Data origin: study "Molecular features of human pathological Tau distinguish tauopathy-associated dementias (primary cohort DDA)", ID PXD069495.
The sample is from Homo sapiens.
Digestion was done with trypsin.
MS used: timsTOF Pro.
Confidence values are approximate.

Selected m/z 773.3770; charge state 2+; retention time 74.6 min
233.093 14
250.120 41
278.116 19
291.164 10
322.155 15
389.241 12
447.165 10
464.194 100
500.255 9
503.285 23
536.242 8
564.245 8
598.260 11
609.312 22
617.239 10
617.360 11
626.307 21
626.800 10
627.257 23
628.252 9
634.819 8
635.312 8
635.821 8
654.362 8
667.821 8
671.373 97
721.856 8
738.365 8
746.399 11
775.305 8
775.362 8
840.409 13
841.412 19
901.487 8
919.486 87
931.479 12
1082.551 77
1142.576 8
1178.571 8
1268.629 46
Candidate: NYWYFTPANLEK [0.99]
Theoretical neutral mass: 1544.7300 Da | Precursor mass error: +6.1 ppm | Share of listed intensity explained: 68% | Protein: Small G protein signaling modulator 1 (SGSM1, Q2NKQ1) | Taxon: Homo sapiens | Observed mass: 1544.739 Da | Residues whose order the peaks leave open: N1-Y2, F5-T6, P7-A8, L10-K12
Fragment assignments: 250.12 = a2; 278.12 = b2; 389.24 = y3; 447.17 = b3-NH3; 464.19 = b3; 503.29 = y4; 626.31 = y10-NH3++; 627.26 = b4; 634.82 = y10++; 671.37 = y6; 901.49 = y8-H2O; 919.49 = y8; 1082.55 = y9; 1268.63 = y10